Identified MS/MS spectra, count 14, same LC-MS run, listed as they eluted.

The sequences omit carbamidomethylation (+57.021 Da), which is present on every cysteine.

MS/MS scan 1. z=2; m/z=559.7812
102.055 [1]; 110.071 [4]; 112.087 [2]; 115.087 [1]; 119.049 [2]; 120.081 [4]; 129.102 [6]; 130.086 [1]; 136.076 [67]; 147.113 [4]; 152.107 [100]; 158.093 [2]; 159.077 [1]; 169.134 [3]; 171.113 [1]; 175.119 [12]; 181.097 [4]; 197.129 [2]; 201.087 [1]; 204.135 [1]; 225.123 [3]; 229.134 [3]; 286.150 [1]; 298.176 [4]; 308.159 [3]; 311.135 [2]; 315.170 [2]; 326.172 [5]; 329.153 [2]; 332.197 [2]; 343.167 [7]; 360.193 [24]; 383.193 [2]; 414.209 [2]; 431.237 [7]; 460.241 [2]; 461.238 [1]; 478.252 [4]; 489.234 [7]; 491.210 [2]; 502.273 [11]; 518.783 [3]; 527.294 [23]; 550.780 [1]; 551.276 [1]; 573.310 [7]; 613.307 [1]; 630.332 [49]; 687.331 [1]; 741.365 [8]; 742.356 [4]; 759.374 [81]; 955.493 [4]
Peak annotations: 759.374: b7+; 136.076: Imm-Y; 630.332: y8+; 360.193: b2+; 175.119: y1+; 502.273: y6+; 343.167: b2-NH3+; 573.310: y7+; 431.237: y5+; 489.234: b3+; 326.172: int(K[Crotonyl]E); 955.493: y10+; 478.252: y10++; 298.176: int(K[Crotonyl]E-CO); 308.159: int(K[Crotonyl]E-H2O); 414.209: y5-NH3+; 158.093: y1-NH3+; 383.193: int(K[Crotonyl]EG); 112.087: Imm-R-NH3; 332.197: a2+; 286.150: y3-NH3+; 461.238: a3+; 550.780: parent-H2O++; 102.055: Imm-E; 613.307: y8-NH3+
Rank 1: YK[Crotonyl]EGAAAGGAR
Confidence: 99%

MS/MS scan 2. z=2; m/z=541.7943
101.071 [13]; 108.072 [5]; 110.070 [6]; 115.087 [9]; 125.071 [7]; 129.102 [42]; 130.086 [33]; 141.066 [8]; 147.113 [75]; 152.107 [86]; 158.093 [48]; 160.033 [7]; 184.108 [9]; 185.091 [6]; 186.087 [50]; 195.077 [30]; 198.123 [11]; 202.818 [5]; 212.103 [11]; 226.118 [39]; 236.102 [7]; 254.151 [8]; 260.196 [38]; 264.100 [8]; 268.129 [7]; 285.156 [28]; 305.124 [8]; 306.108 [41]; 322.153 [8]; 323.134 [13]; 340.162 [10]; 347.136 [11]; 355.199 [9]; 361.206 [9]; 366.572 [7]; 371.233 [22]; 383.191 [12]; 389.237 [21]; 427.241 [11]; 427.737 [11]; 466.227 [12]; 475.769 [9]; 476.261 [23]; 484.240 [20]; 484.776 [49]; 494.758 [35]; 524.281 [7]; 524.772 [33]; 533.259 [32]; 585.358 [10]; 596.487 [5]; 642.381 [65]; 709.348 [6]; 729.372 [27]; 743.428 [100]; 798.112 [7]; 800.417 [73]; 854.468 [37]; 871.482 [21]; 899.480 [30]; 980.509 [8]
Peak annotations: 743.428: y6+; 147.113: y1+; 642.381: y5+; 484.776: y8++; 129.102: y1-H2O+; 226.118: int(PQ); 260.196: y2+; 854.468: y7-NH3+; 130.086: y1-NH3+; 195.077: b2-NH3+; 476.261: y8-NH3++; 371.233: y3-H2O+; 871.482: y7+; 389.237: y3+; 484.240: int(TGK[Crotonyl]E); 101.071: Imm-Q; 323.134: b3-NH3+; 383.191: int(GK[Crotonyl]E); 427.241: y7-H2O++; 212.103: b2+; 427.737: y7-NH3++; 198.123: int(PQ-CO); 585.358: y4+; 340.162: b3+; 475.769: y8-H2O++; 355.199: int(TGK[Crotonyl]); 184.108: a2+; 322.153: b3-H2O+; 254.151: int(GK[Crotonyl]); 709.348: int(PQTGK[Crotonyl]E)
Rank 1: NPQTGK[Crotonyl]EIK
Confidence: 99%

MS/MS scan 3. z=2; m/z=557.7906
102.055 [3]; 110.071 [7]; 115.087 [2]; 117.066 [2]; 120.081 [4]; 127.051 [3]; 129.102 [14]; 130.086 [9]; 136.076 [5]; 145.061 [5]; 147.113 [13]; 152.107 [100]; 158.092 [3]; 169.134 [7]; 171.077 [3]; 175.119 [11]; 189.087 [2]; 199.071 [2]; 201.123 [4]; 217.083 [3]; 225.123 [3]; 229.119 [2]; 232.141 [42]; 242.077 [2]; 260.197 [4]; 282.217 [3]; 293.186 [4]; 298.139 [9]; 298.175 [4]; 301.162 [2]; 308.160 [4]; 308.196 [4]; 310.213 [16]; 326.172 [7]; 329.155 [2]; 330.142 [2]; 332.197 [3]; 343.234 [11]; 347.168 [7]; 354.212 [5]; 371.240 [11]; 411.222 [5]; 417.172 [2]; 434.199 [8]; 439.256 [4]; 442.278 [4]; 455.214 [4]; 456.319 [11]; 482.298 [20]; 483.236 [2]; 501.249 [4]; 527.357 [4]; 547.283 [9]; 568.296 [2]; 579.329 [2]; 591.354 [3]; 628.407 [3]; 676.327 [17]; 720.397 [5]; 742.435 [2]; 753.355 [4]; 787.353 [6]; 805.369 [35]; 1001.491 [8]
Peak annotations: 129.102: y1-H2O+; 147.113: y1+; 456.319: y3+; 343.234: y2+; 130.086: y1-NH3+; 527.357: y4+; 628.407: y5+
Rank 1: [Acetyl]-TDNNTALK[Crotonyl]K
Confidence: 90%

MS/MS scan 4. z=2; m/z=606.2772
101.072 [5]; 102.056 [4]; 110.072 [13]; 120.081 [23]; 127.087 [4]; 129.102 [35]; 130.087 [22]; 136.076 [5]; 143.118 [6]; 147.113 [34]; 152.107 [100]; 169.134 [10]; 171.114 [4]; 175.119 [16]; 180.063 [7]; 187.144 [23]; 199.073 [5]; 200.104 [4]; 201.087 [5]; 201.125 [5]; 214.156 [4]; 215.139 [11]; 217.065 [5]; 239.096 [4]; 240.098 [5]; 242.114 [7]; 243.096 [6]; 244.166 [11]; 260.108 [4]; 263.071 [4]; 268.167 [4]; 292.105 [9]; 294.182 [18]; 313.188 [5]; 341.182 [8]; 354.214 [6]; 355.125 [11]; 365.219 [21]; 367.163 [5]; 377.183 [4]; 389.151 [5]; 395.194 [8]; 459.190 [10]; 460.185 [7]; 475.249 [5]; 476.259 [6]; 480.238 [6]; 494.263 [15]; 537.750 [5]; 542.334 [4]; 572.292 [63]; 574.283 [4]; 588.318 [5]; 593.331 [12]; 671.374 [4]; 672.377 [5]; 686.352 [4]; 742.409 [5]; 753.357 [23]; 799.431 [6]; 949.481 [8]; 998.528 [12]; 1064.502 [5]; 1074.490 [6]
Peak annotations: 129.102: y1-H2O+; 147.113: y1+; 753.357: y6+; 120.081: Imm-F; 130.087: y1-NH3+; 365.219: y3+; 294.182: y2+; 494.263: y4+; 593.331: y5+; 459.190: b3+; 949.481: y7+; 395.194: b3-CH4SO+; 460.185: int(CVEA); 476.259: y4-H2O+; 1064.502: y8+; 389.151: int(CVE); 199.073: b2-CH4SO+; 475.249: y7++; 377.183: y6++; 263.071: b2+; 102.056: Imm-E
Rank 1: M[Oxidation]DK[Crotonyl]CVEAFK
Confidence: 99%

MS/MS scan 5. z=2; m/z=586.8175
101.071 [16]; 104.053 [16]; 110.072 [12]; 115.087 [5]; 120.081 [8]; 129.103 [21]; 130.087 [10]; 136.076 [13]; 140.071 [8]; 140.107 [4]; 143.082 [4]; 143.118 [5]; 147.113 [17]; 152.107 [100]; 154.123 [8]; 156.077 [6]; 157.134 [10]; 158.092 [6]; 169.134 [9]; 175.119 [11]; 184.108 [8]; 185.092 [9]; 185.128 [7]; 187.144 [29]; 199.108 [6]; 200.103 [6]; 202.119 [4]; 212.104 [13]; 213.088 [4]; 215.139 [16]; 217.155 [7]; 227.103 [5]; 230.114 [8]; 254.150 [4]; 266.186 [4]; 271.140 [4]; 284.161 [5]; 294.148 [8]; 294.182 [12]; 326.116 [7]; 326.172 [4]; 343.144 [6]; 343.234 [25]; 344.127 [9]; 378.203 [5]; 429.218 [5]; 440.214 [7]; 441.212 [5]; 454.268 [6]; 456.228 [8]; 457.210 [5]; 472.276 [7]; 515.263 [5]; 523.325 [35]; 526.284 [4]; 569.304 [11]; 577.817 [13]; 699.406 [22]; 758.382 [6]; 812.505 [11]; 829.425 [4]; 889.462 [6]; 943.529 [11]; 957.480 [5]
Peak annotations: 343.234: y2+; 699.406: y5+; 129.103: y1-H2O+; 147.113: y1+; 101.071: a1+; 104.053: Imm-M; 577.817: parent-H2O++; 212.104: b2-H2O+; 943.529: y7+; 130.087: y1-NH3+; 344.127: b3-NH3+; 230.114: b2+; 456.228: b4-H2O+; 440.214: int(NEK[Crotonyl]); 472.276: y3+; 343.144: b3-H2O+; 454.268: y3-H2O+; 457.210: b4-NH3+; 202.119: a2+; 213.088: b2-NH3+
Rank 1: QTMLINEK[Crotonyl]K
Confidence: 90%

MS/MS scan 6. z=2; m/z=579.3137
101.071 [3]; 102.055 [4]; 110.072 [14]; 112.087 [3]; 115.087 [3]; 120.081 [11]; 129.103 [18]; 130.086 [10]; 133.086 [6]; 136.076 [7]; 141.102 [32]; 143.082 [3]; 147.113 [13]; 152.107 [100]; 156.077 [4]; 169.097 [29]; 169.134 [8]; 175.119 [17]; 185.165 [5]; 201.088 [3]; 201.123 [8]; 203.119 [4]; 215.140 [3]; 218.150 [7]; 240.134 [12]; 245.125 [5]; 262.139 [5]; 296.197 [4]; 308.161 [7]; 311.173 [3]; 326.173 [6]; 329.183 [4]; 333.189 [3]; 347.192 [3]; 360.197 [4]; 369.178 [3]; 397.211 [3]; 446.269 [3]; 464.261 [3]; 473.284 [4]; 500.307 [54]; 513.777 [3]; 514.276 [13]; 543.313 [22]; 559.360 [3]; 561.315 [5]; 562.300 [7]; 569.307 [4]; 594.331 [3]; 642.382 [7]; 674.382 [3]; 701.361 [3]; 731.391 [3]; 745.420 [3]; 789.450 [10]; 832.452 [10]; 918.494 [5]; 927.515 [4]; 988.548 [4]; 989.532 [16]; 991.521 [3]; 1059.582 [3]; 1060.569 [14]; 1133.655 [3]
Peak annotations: 175.119: y1+; 832.452: y8+; 308.161: b2-H2O+; 326.173: b2+; 329.183: y6-NH3++; 102.055: a1+; 674.382: y6+; 112.087: Imm-R-NH3; 446.269: y4+; 333.189: y3+; 559.360: y5+; 745.420: y7+
Rank 1: EK[Crotonyl]SADIISAR
Confidence: 90%

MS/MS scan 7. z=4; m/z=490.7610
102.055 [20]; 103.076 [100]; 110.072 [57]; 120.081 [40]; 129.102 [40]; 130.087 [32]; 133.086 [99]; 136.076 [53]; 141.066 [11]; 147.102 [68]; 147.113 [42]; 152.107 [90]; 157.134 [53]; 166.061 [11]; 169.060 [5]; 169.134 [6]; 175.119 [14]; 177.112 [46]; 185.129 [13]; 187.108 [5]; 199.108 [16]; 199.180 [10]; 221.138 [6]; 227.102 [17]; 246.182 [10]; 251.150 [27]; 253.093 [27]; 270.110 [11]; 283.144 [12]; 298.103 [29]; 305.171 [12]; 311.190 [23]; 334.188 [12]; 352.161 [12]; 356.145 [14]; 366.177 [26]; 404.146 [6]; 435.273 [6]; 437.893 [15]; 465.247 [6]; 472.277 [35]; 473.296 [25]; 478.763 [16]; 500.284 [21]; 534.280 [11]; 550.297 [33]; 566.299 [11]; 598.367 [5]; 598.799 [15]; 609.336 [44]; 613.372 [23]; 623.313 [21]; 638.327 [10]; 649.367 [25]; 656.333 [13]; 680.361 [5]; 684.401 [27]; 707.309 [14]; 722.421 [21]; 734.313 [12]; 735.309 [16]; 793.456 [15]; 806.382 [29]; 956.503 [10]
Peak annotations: 110.072: Imm-H; 136.076: Imm-Y; 157.134: a2+; 609.336: y4+; 147.113: y1+; 129.102: y1-H2O+; 472.277: y3+; 550.297: b5+; 130.087: y1-NH3+; 366.177: int(IHD); 649.367: b6+; 722.421: y5+; 102.055: Imm-E; 478.763: y7++; 598.799: y9-H2O++; 793.456: y6+; 437.893: y10+++; 356.145: int(PEE); 656.333: y10++; 185.129: b2+; 352.161: int(HDV); 305.171: y4++; 534.280: y8-H2O++; 465.247: int(IHDV); 435.273: b4+
Rank 1: ALIHDVPEEYAIHK[Crotonyl]EK
Confidence: 99%

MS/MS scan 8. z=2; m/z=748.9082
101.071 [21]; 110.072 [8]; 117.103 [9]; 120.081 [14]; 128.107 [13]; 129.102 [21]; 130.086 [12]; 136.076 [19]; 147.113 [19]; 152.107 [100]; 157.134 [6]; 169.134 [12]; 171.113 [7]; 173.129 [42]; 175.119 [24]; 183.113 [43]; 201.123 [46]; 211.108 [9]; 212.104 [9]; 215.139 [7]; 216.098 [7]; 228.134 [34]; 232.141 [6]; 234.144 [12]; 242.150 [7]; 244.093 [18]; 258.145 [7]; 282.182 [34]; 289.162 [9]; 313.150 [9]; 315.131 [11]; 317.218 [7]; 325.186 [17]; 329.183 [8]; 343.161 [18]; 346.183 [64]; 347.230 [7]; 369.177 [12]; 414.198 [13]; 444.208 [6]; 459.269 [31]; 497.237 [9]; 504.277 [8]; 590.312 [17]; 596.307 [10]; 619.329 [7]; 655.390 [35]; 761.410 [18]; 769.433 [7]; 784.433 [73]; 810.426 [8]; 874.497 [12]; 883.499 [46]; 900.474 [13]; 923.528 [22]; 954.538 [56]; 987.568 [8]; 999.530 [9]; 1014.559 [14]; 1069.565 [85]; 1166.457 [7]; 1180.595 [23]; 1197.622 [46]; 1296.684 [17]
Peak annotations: 1069.565: y9+; 784.433: y6+; 346.183: y3+; 954.538: y8+; 883.499: y7+; 1197.622: y10+; 201.123: b2+; 183.113: b2-H2O+; 173.129: a2+; 655.390: y5+; 282.182: b3-H2O+; 228.134: int(VQ); 459.269: y4+; 175.119: y1+; 1180.595: y10-NH3+; 101.071: Imm-Q; 343.161: int(VQD); 244.093: int(QD); 1296.684: y11+; 590.312: y10-H2O++; 414.198: int(VQDA); 315.131: int(QDA); 596.307: b6-H2O+; 289.162: y2+; 329.183: int(TVQ); 171.113: int(AV); 216.098: int(QD-CO); 444.208: int(TVQD)
Rank 1: VTVQDAVEK[Crotonyl]IGNR
Confidence: 99%

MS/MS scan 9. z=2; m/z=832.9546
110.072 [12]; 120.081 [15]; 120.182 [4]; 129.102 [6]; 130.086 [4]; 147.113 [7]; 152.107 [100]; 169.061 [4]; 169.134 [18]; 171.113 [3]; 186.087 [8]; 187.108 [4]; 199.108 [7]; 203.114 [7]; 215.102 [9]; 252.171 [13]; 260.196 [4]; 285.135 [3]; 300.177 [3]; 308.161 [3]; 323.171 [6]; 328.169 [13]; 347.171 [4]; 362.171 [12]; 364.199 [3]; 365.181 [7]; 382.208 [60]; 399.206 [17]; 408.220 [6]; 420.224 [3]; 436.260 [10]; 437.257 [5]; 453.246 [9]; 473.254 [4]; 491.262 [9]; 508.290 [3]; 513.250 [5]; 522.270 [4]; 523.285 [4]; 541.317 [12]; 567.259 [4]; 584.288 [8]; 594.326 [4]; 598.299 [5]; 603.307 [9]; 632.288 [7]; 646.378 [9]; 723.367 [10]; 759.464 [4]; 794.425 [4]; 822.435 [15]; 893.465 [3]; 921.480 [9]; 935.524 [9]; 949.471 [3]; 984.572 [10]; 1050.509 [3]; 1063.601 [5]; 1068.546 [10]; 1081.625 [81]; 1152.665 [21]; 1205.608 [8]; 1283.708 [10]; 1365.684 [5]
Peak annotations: 1081.625: y10+; 382.208: b3+; 1152.665: y11+; 399.206: int(K[Crotonyl]MA); 541.317: y10++; 1283.708: y12+; 984.572: y9+; 646.378: y6+; 186.087: b2+; 584.288: b5+; 365.181: b3-NH3+; 147.113: y1+; 323.171: int(PPQ); 129.102: y1-H2O+; 513.250: b4+; 594.326: int(PPQISA); 130.086: y1-NH3+; 567.259: b5-NH3+; 759.464: y7+; 169.061: b2-NH3+; 523.285: int(PPQIS); 260.196: y2+; 364.199: b3-H2O+
Rank 1: GQK[Crotonyl]MAPPQISAEVLK
Confidence: 99%
Looks chimeric with: DVFVHFSAIQGNGFK, charge 2, m/z 833.42; its peaks: 215.102: b2+; 362.171: b3+; 522.270: y5+; 598.299: b5+; 921.480: y9+; 1068.546: y10+; 1205.608: y11+

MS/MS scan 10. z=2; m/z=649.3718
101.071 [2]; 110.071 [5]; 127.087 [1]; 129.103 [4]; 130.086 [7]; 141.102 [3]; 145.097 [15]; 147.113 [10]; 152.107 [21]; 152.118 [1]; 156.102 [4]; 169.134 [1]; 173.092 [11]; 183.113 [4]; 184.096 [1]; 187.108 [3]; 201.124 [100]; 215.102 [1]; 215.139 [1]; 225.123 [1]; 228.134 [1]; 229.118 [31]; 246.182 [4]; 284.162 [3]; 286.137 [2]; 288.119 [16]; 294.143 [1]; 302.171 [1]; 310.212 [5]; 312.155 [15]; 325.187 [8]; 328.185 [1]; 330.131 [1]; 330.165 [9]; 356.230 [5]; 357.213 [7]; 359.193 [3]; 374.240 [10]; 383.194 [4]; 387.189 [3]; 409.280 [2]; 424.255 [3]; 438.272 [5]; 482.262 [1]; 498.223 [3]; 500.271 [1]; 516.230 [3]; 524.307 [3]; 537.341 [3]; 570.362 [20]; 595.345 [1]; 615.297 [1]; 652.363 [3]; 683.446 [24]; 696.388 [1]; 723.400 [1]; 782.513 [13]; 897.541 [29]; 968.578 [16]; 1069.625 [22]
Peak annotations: 201.124: a2+; 229.118: b2+; 897.541: y7+; 683.446: y5+; 1069.625: y9+; 570.362: y4+; 968.578: y8+; 288.119: int(TAD); 312.155: b3-H2O+; 145.097: int(TA-CO); 782.513: y6+; 173.092: int(TA); 374.240: y3+; 147.113: y1+; 330.165: b3+; 325.187: int(K[Crotonyl]Q); 357.213: y3-NH3+; 130.086: y1-NH3+; 438.272: int(LK[Crotonyl]Q); 310.212: int(LK[Crotonyl]); 356.230: y3-H2O+; 383.194: b4-H2O+; 246.182: y2+; 129.103: y1-H2O+; 524.307: int(DVLK[Crotonyl]); 498.223: b5-H2O+; 187.108: int(DV-CO); 424.255: int(K[Crotonyl]QV); 516.230: b5+; 537.341: int(VLK[Crotonyl]Q); 387.189: int(TADV); 409.280: int(VLK[Crotonyl]); 101.071: Imm-Q; 286.137: int(ADV); 615.297: b6+; 328.185: int(DVL); 215.139: int(IT); 228.134: int(QV); 215.102: int(DV); 302.171: a3+
Rank 1: DITADVLK[Crotonyl]QVK
Confidence: 99%

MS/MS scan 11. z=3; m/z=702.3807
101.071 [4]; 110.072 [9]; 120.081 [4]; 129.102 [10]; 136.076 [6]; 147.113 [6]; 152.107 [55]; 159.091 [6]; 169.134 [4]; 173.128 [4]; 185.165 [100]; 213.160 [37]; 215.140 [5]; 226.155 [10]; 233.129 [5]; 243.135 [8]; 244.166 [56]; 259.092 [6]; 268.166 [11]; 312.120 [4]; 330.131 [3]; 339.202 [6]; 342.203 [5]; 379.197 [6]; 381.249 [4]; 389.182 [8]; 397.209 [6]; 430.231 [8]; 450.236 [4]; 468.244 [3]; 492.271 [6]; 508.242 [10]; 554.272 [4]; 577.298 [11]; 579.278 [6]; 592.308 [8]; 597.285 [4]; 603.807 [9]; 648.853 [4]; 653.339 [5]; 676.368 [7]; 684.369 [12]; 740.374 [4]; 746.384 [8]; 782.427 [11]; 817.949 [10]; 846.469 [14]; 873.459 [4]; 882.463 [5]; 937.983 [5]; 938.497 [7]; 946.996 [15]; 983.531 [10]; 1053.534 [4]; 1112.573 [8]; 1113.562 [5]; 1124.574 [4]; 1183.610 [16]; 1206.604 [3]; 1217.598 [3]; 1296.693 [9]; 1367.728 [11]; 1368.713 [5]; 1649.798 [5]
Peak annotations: 185.165: a2+; 244.166: y2+; 213.160: b2+; 1183.610: y11+; 946.996: y17++; 846.469: y8+; 684.369: y13++; 782.427: y14++; 577.298: y5+; 1367.728: y13+; 268.166: int(AK[Crotonyl]); 983.531: y9+; 817.949: y15++; 226.155: y2-H2O+; 129.102: y1-H2O+; 1296.693: y12+; 110.072: Imm-H; 1112.573: y10+; 243.135: int(IE); 430.231: y4+; 592.308: y11++; 676.368: y6+; 147.113: y1+; 397.209: int(EAK[Crotonyl]); 379.197: int(EAK[Crotonyl]-H2O); 259.092: int(EE); 492.271: y9++; 339.202: int(AK[Crotonyl]A); 882.463: y16++; 937.983: y17-H2O++; 342.203: b3+; 215.140: int(IE-CO); 120.081: Imm-F; 648.853: y12++; 381.249: int(K[Crotonyl]AL); 873.459: y16-H2O++; 312.120: int(EEA-H2O); 330.131: int(EEA); 468.244: int(EAK[Crotonyl]A)
Rank 1: VIEEAK[Crotonyl]ALAEHGIVFGEPK
Confidence: 99%

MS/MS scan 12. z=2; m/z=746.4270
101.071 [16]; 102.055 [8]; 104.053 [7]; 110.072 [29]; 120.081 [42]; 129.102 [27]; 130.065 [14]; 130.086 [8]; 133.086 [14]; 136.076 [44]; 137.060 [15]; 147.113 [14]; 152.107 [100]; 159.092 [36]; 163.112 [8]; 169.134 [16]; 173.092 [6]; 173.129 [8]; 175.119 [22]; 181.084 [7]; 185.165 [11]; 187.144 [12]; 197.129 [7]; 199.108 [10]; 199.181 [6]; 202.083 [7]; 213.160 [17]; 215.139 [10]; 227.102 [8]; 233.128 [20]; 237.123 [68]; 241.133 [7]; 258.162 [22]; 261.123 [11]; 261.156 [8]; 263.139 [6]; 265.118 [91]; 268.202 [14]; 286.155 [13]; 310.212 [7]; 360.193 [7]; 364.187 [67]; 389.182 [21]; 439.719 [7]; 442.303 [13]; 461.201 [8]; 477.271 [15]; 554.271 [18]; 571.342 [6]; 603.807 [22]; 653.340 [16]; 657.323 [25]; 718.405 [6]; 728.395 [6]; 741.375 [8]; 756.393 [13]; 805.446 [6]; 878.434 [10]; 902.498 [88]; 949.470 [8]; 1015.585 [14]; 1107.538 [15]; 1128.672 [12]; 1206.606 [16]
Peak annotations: 265.118: b2+; 902.498: y7+; 237.123: a2+; 364.187: b3+; 136.076: Imm-Y; 120.081: Imm-F; 129.102: y1-H2O+; 657.323: int(PSFEK[Crotonyl]); 213.160: int(VL); 477.271: b4+; 1015.585: y8+; 147.113: y1+; 756.393: int(PSFEK[Crotonyl]V); 442.303: y3+; 1128.672: y9+; 185.165: int(VL-CO); 130.086: y1-NH3+; 461.201: int(PSFE); 102.055: Imm-E; 263.139: int(YV); 571.342: y4+; 805.446: y6+
Rank 1: TYVLLPSFEK[Crotonyl]VK
Confidence: 99%

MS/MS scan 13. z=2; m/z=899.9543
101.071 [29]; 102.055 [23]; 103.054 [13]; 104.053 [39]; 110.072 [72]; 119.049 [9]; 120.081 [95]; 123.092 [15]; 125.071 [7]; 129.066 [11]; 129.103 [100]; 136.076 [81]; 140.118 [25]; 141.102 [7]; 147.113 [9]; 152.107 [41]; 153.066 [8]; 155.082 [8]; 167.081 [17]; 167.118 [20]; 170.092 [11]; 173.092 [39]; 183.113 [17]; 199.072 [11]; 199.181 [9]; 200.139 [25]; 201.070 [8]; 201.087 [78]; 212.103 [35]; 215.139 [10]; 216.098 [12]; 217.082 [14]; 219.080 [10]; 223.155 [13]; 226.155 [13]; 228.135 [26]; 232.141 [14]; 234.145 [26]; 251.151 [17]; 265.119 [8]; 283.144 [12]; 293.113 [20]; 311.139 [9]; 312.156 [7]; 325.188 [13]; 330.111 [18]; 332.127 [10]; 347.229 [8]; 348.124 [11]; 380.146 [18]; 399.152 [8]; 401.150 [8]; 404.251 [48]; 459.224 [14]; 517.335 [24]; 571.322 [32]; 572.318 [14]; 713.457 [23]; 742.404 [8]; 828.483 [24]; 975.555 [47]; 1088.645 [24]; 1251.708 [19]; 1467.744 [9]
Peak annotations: 129.103: y1-H2O+; 120.081: Imm-F; 136.076: Imm-Y; 201.087: b2+; 404.251: y4+; 975.555: y8+; 104.053: Imm-M; 173.092: a2+; 234.145: y2+; 517.335: y5+; 1088.645: y9+; 828.483: y7+; 102.055: Imm-E; 713.457: y6+; 293.113: int(EY); 1251.708: y10+; 330.111: int(EMS-H2O); 380.146: int(SEY); 459.224: int(FDK[Crotonyl]); 217.082: int(SE); 199.072: int(SE-H2O); 348.124: int(EMS); 219.080: int(MS); 332.127: b3+; 147.113: y1+; 347.229: y3+; 265.119: int(EY-CO); 201.070: int(MS-H2O); 401.150: b4-H2O+; 312.156: int(DK[Crotonyl])
Rank 1: AEMSEYLFDK[Crotonyl]LGLSK
Confidence: 99%

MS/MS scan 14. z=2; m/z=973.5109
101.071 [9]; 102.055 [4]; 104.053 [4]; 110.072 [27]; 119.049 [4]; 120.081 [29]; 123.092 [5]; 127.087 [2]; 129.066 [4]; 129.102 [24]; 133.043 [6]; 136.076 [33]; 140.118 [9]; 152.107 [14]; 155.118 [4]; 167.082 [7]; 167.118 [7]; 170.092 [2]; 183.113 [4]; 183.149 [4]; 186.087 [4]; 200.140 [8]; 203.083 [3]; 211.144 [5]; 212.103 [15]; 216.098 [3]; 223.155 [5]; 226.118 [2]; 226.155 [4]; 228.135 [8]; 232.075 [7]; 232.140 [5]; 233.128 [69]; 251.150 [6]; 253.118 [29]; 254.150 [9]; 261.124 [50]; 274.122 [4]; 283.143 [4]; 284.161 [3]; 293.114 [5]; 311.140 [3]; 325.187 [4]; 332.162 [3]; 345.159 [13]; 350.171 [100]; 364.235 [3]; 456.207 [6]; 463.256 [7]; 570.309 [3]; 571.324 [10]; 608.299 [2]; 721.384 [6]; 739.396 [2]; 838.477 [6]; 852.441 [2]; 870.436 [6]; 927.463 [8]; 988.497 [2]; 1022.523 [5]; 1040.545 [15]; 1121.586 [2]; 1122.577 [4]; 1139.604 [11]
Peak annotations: 350.171: y3+; 136.076: Imm-Y; 253.118: y2+; 1040.545: b10+; 345.159: int(IAC); 1139.604: b11+; 927.463: b9+; 463.256: y4+; 133.043: Imm-C(cam); 456.207: int(SK[Crotonyl]GD); 870.436: b8+; 1022.523: b10-H2O+; 104.053: Imm-M; 1122.577: b11-NH3+; 332.162: y3-H2O+; 570.309: b11++; 203.083: b2+; 852.441: b8-H2O+; 1121.586: b11-H2O+
Rank 1: AMVSK[Crotonyl]GDLGLVIACLPYA
Confidence: 90%

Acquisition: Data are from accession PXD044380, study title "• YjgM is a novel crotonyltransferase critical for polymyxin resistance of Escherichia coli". Sample origin: Escherichia coli. Proteolysis: trypsin. Instrument: Q Exactive, HCD.